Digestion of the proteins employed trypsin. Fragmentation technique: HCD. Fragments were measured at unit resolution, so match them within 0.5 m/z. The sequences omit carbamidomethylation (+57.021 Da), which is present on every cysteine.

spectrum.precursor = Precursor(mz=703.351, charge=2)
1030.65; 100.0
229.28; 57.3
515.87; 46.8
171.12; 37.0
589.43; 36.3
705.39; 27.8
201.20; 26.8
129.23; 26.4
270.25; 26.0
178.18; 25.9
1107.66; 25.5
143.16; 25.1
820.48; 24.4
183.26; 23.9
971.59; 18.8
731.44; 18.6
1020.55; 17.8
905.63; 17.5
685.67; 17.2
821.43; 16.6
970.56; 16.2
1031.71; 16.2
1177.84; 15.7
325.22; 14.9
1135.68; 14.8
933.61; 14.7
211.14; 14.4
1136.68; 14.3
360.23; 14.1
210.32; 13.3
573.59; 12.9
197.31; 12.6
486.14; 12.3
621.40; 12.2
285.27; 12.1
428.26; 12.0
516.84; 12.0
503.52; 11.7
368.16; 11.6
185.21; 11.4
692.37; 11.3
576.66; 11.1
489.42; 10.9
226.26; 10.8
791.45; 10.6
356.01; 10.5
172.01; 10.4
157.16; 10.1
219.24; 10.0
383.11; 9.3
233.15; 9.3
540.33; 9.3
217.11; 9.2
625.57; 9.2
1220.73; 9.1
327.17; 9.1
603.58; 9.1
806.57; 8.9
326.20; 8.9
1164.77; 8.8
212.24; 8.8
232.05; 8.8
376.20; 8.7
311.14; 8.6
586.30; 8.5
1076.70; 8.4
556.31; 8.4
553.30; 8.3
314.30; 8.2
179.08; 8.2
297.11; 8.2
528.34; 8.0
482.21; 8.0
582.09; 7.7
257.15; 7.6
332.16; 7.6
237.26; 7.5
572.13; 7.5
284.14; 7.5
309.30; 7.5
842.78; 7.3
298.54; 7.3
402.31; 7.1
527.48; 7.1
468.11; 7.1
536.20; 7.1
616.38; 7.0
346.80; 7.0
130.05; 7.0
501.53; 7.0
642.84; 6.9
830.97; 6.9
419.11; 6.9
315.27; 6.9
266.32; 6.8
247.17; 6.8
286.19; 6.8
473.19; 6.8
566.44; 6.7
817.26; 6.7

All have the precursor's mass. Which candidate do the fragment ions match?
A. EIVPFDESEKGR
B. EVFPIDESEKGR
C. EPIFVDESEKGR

Answer: B

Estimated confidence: 0.99
What each peak is: y_9 = 1030.65, b_2 = 229.28, y_9^2+ = 515.87, y_10^2+ = 589.43, y_6 = 705.39, a_2 = 201.20, y_7 = 820.48, y_7 isotope = 821.43, y_9 isotope = 1031.71, y_10 = 1177.84, y_8 = 933.61, b_2-H2O = 211.14, y_3 = 360.23, y_4 = 489.42, b_3 = 376.20, b_5 = 586.30, b_11^2+ = 616.38